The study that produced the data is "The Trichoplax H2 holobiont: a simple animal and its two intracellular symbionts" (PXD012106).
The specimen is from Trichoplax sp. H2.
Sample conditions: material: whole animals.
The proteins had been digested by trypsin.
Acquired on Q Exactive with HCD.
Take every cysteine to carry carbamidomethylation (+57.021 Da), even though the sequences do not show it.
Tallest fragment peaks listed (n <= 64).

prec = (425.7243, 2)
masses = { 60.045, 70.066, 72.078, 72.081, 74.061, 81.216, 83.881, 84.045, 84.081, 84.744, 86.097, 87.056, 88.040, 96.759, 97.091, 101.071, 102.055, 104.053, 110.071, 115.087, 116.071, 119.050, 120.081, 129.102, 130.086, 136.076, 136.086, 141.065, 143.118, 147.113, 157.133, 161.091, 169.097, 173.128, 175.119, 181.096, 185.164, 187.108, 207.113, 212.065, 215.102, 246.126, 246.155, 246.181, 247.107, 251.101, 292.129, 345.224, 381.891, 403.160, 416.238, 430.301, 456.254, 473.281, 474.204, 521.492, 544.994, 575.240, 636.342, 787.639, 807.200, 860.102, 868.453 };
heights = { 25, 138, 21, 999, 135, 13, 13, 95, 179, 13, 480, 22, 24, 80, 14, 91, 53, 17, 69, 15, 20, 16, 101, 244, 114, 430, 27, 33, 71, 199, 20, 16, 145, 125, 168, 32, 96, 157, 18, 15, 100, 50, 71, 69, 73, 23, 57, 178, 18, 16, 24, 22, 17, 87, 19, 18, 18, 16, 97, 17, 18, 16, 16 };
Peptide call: VDYQVAR
Probability: 0.98
Mods: none
Chemical formula: C37H59N11O12
Calculated mass: 849.4345 Da
Precursor mass error: -0.5 ppm
Intensity explained: 46%
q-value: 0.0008
Protein: JmjC domain-containing protein (TRIADDRAFT_63974, B3RX21)
Location: 222-228
Observed mass: 849.434 Da
Ion assignments: 72.08 = imm(V), 84.05 = imm(Q-NH3), 88.04 = imm(D), 101.07 = imm(Q), 136.08 = imm(Y), 175.12 = y(1), 187.11 = a(2), 215.10 = b(2), 246.16 = y(2), 292.13 = int YQ, 345.22 = y(3), 456.25 = y(4)-NH3, 473.28 = y(4), 636.34 = y(5)